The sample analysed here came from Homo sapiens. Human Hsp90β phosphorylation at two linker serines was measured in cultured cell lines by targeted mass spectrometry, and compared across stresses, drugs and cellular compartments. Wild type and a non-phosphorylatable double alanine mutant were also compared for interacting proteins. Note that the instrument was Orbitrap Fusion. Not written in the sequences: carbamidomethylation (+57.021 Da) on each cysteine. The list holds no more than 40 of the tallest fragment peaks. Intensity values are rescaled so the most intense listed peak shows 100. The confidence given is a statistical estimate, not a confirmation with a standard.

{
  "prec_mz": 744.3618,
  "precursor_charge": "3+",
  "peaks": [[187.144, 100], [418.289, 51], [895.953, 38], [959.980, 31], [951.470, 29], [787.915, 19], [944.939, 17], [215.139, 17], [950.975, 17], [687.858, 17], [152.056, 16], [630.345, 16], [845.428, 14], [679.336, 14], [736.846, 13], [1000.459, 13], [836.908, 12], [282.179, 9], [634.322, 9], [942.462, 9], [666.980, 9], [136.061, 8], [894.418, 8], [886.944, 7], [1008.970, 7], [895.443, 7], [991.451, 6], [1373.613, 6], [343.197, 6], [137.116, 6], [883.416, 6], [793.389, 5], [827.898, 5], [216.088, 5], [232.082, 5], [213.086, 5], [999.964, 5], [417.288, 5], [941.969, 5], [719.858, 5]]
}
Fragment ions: -
Sequence: unknown
Observed mass: 2230.064 Da